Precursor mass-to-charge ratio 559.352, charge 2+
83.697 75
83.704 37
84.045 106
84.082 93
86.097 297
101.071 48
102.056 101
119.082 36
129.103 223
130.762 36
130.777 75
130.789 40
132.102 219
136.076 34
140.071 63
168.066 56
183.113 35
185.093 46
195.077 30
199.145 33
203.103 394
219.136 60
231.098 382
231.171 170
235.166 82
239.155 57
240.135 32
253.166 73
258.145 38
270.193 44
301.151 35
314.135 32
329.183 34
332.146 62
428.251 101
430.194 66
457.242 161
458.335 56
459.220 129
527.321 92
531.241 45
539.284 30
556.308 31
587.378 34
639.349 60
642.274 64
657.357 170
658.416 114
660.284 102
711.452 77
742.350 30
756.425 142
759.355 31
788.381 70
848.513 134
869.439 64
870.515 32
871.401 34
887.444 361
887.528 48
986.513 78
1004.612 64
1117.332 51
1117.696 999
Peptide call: LRHPRINVL
Estimated probability: 0.99
PTMs: none | Elemental formula: C50H88N18O11 | Theoretical neutral mass: 1116.6880 Da | Share of listed intensity explained: 32% | Source protein: NFX1-type zinc finger-containing protein 1 (ZNFX1, Q9P2E3) | Location: 577-585 | Taxon: Homo sapiens | Precursor neutral mass: 1116.689 Da
Peak identities: imm. L/I 86.097, y1 132.102, y2 231.171, b2-NH3 253.166, b2 270.193, y6 711.452, y7 848.513, b7-NH3 870.515, b7 887.528, y8 1004.612, precursor 1117.696

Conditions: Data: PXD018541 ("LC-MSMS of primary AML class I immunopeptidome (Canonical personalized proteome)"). The origin of the sample is Homo sapiens. Peptides analyzed as is, no protease digest. Mass spectrometer used: Q Exactive HF.